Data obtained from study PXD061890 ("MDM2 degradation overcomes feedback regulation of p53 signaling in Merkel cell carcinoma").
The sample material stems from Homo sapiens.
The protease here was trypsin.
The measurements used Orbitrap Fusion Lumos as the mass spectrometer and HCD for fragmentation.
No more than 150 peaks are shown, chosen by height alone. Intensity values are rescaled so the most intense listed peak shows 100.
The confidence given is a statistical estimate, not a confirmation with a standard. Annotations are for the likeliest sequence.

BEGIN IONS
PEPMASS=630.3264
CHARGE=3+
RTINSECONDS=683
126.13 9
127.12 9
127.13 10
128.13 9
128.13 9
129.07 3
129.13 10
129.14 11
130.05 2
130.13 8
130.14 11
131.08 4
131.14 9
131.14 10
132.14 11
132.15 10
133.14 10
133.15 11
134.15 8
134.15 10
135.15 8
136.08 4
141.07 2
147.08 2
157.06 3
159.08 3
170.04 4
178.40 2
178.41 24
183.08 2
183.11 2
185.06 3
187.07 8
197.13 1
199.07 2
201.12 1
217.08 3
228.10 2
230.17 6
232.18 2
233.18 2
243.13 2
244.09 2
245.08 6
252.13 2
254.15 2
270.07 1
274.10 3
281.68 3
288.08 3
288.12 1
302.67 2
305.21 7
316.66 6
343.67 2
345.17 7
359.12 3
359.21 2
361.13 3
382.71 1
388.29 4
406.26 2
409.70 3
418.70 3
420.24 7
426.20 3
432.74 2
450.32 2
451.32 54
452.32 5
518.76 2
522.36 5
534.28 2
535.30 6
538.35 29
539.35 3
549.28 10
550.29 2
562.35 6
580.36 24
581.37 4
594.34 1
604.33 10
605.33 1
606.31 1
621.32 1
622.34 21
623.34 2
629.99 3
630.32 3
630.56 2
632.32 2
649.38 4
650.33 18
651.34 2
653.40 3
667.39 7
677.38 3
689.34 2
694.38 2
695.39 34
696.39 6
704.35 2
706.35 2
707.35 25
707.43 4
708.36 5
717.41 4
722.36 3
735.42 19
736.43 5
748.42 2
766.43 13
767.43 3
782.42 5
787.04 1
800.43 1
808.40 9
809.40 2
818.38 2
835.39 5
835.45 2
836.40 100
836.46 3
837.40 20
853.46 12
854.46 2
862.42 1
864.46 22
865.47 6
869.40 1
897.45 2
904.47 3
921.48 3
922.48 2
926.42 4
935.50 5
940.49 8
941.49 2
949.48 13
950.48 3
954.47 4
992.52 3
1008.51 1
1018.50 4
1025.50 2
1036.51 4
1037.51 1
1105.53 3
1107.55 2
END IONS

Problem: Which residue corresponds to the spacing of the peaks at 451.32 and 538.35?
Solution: Gap: 87.03 | Match: serine (S) | Residue mass: 87.03

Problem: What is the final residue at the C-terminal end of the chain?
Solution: Lysine, K.

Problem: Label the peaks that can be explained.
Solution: 451.32 is y1; 538.35 is y2; 667.39 is y3; 782.42 is y4; 897.45 is y5; 954.47 is y6; 1025.50 is y7; 406.26 is b1; 535.30 is b2; 622.34 is b3; 735.42 is b4; 864.46 is b5; 935.50 is b6; 992.52 is b7; 1107.55 is b8; 649.38 is y3-H2O; 382.71 is y4-H2O^2; 604.33 is b3-H2O; 717.41 is b4-H2O; 594.34 is a3; 707.43 is a4; 244.09 is internal AGD; 288.08 is internal GDD; 359.12 is internal AGDD; 305.21 is cleaved tag; 126.13 is tag reporter; 127.12 is tag reporter; 127.13 is tag reporter; 128.13 is tag reporter; 128.13 is tag reporter; 129.13 is tag reporter; 129.14 is tag reporter; 130.13 is tag reporter; 130.14 is tag reporter; 131.14 is tag reporter; 131.14 is tag reporter; 132.14 is tag reporter; 132.15 is tag reporter; 133.14 is tag reporter; 133.15 is tag reporter; 134.15 is tag reporter; 134.15 is tag reporter; 135.15 is tag reporter; 452.32 is y1 isotope; 539.35 is y2 isotope; 605.33 is b3-H2O isotope; 623.34 is b3 isotope; 736.43 is b4 isotope; 865.47 is b5 isotope

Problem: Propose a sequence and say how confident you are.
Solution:
1. (tmtpro)-TESLEAGDDESK(tmtpro) - 0.99
Probably mixed in: (tmtpro)-DETGELSSADEK(tmtpro), 3+, precursor 630.33. Ions: 549.28 is b2; 580.36 is y2; 650.33 is b3; 695.39 is y3; 707.35 is b4; 766.43 is y4; 836.40 is b5; 853.46 is y5; 940.49 is y6; 949.48 is b6; 1036.51 is b7